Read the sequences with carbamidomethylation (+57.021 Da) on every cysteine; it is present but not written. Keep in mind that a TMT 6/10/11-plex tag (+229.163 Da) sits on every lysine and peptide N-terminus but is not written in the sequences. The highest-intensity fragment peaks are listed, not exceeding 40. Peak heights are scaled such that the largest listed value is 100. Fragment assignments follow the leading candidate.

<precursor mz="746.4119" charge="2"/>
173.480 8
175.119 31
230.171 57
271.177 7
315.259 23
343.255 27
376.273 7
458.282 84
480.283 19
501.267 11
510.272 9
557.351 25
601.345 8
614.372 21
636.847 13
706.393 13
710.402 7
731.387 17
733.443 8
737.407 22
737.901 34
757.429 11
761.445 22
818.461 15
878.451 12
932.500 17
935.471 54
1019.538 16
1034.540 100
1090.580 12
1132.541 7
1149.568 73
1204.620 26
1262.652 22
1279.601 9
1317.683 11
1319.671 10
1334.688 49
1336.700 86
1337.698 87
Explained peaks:
175.119 y1+
230.171 intact tag
271.177 y2-NH3+
315.259 a1+
343.255 b1+
458.282 b2+
557.351 b3+
614.372 b4+
731.387 y7+
733.443 a5+
737.407 parent-H2O++
737.901 parent-NH3++
761.445 b5+
818.461 b6+
878.451 y8+
932.500 b7+
935.471 y9+
1019.538 b8+
1034.540 y10+
1090.580 b9+
1132.541 y11-NH3+
1149.568 y11+
1204.620 b10+
Matches:
- IDVGFGNSANLR (prob. 0.99)
Modifications: only the fixed ones; Chemical formula: C62[13C]4H107N18[15N]O20; Precursor mass error: +3.2 ppm; Intensity explained: 65%; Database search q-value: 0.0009

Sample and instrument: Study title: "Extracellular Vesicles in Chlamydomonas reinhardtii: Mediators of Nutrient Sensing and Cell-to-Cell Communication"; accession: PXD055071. Organism of origin: Chlamydomonas reinhardtii. Recorded for this sample: material: extracellular vesicles from culture medium. The proteins had been digested by trypsin. The instrument was Orbitrap Fusion, and the fragmentation method was HCD.